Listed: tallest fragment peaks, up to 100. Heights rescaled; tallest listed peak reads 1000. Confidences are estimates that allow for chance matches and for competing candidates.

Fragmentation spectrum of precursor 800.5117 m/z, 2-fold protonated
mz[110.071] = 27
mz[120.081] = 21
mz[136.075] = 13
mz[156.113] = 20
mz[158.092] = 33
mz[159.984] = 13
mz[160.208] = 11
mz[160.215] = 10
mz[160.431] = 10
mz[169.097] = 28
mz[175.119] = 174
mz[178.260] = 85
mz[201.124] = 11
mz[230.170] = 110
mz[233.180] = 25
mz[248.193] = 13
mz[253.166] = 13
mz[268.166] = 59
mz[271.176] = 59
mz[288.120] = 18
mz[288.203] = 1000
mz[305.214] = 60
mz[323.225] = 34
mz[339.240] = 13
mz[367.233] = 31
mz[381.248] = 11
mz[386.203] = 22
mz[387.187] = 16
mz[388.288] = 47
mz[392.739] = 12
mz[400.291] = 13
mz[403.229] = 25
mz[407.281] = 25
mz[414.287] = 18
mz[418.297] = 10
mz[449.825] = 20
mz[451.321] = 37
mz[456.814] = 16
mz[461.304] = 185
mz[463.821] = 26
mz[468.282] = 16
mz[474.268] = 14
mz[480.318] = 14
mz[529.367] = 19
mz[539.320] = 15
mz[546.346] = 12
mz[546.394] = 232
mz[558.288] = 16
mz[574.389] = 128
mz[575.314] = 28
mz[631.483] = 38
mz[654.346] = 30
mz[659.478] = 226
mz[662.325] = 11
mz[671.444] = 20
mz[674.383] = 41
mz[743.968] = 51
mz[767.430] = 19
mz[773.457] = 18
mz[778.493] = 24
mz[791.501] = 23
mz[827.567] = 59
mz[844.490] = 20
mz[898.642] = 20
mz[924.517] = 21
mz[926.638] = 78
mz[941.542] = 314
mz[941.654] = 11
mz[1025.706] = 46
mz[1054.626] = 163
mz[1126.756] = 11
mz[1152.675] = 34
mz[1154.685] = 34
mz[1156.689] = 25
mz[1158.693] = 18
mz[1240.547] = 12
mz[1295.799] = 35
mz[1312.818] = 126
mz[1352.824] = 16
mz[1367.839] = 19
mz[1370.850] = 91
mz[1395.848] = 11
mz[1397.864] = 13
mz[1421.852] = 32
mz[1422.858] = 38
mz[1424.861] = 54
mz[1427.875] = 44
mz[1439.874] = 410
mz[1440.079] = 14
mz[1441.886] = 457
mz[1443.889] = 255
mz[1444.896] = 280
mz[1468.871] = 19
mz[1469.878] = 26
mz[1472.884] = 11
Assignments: y(1)-NH3 158.092, internal-PA 169.097, y(1) 175.119, internal-VT 201.124, internal-PAV 268.166, y(2)-NH3 271.176, internal-TAD 288.120, y(2) 288.203, whole tag 305.214, internal-PAVV 367.233, internal-LPAV 381.248, y(3)-NH3 386.203, internal-VTAD 387.187, y(3) 403.229, b(6)²⁺ 463.821, internal-PAVVT 468.282, y(4) 474.268, b(2)-NH3 529.367, internal-PAVVTA 539.320, b(2) 546.394, y(5)-NH3 558.288, y(5) 575.314, a(3) 631.483, b(3) 659.478, y(6) 674.383, y(11)²⁺ 743.968, y(7) 773.457, precursor-H2O²⁺ 791.501, b(5) 827.567, y(8) 844.490, a(6) 898.642, y(9)-NH3 924.517, b(6) 926.638, y(9) 941.542, b(7) 1025.706, y(10) 1054.626, b(8) 1126.756, b(10)-NH3 1295.799, b(10) 1312.818
Ranking:
1. LK[TMTpro]LPAVVTADLR (confidence 99%)
Modifications: a TMTpro tag on K2 | Elemental formula: C67[13C]7H131N17[15N]2O19 | Error: +2.8 ppm | Bonds covered: 11 of 11 | Stretches of unproven order: none

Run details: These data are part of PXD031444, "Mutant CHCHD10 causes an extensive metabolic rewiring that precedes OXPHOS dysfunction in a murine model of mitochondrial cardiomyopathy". The sample was obtained from Mus musculus. Recorded for this sample: material: heart. Proteolysis: trypsin. Mass spectrometer Orbitrap Fusion Lumos, fragmentation HCD.